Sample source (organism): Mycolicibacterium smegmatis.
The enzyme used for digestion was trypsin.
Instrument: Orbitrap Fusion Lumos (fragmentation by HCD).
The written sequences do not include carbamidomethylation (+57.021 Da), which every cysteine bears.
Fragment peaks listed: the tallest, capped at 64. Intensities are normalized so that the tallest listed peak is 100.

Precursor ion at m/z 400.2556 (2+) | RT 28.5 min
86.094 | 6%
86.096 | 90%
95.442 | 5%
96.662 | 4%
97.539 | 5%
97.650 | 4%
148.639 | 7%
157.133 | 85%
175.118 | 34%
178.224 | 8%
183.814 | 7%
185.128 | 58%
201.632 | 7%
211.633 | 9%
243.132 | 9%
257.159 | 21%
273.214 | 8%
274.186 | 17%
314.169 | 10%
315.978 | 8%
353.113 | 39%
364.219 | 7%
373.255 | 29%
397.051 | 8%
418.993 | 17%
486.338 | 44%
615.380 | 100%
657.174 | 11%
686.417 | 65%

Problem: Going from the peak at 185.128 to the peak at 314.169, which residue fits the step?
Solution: The separation is 129.041, consistent with glutamate (E) at residue mass 129.043.

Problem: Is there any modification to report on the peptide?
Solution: None to report.

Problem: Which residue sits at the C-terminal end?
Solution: It is arginine (R).

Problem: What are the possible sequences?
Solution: LAELVVR
Confidence: very high
Next best: nothing close

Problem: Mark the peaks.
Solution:
86.10 imm. L/I
157.13 a2
175.12 y1
185.13 b2
243.13 int. EL
257.16 y2-NH3
274.19 y2
314.17 b3
373.26 y3
486.34 y4
615.38 y5
686.42 y6

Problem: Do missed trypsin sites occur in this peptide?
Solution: The peptide contains none.

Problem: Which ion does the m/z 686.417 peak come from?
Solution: mz=686.417; ion=y6; description=the last 6 residues (AELVVR), charge 1+

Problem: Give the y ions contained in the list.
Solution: y1, y2, y3, y4, y5 and y6.